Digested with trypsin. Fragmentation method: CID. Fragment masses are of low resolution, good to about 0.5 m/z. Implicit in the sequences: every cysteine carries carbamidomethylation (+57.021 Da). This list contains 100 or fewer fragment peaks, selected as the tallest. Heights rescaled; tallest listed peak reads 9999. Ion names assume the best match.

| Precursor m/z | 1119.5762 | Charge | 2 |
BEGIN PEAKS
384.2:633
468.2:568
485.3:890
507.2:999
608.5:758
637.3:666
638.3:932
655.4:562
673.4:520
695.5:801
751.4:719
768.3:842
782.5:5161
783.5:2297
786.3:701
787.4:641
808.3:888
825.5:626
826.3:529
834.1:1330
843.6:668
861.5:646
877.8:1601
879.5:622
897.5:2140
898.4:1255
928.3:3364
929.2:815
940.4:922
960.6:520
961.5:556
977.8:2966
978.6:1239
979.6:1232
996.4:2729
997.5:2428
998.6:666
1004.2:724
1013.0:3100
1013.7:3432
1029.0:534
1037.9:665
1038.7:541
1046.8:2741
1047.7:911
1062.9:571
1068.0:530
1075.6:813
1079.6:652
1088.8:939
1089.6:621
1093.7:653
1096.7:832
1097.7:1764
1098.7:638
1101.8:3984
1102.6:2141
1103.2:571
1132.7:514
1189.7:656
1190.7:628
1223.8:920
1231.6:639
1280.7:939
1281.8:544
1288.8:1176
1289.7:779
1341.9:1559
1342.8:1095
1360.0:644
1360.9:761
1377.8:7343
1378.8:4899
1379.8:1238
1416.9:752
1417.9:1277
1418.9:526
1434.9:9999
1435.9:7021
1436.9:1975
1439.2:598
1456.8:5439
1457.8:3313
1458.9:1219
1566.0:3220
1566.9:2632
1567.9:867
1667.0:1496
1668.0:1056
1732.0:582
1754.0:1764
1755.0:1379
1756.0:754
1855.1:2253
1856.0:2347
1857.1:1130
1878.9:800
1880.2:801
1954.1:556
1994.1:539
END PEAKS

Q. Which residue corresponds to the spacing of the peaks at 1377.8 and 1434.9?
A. The step is 57.1; glycine (G) has residue mass 57.0 and matches it.

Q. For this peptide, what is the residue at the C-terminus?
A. Lysine, i.e. K.

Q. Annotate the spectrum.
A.
| m/z | ion |
|---|---|
| 507.2 | y4 |
| 608.5 | y5 +T |
| 695.5 | y6 +S |
| 782.5 | y7 +S |
| 897.5 | y8 +D |
| 996.4 | y9 +V |
| 1223.8 | y11 +VK |
| 1280.7 | y12 +G |
| 1377.8 | y13 +P |
| 1434.9 | y14 +G |
| 1566.0 | y15 +M |
| 1667.0 | y16 +T |
| 834.1 | y16^2+ |
| 1754.0 | y17 +S |
| 877.8 | y17^2+ |
| 1855.1 | y18 +T |
| 928.3 | y18^2+ |
| 1954.1 | y19 +V |
| 977.8 | y19^2+ |
| 1013.0 | y20^2+ +A |
| 1062.9 | y21^2+ +V |
| 384.2 | b4 |
| 485.3 | b5 +T |
| 673.4 | b7 +ST |
| 861.5 | b9 +MG |
| 1341.9 | b14 |
| 1456.8 | b15 +D |
| 1732.0 | b18 +SST |
| 1878.9 | b19 +F |
| 1046.8 | b21^2+ +NV |
| 879.5 | y8-H2O |
| 1360.0 | y13-H2O |
| 1360.9 | y13-NH3 |
| 1416.9 | y14-H2O |
| 1417.9 | y14-NH3 |
| 468.2 | b5-NH3 |
| 655.4 | b7-H2O |
| 786.3 | b8-H2O |
| 843.6 | b9-H2O |
| 1096.7 | b12-H2O |
| 1097.7 | b12-NH3 |
| 940.4 | b10-H2O or b19^2+ |
| 783.5 | y7 13C |
| 898.4 | y8 13C |
| 1098.7 | b12-NH3 13C |
| 1281.8 | y12 13C |
| 1342.8 | b14 13C |
| 1378.8 | y13 13C |
| 1418.9 | y14-NH3 13C |
| 1435.9 | y14 13C |
| 1457.8 | b15 13C |
| 1566.9 | y15 13C |
| 1668.0 | y16 13C |
| 1755.0 | y17 13C |
| 1856.0 | y18 13C |

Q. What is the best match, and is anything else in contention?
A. NVAVTSTMGPGVKVDSSTFNVK [0.99]

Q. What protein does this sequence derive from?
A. Large ribosomal subunit protein uL1 (rplA, Q06797), residues 211 to 232.

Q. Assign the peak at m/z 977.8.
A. m/z 977.8 is assigned as y19^2+, that is, the last 19 residues (VTSTMGPGVKVDSSTFNVK), charge 2+.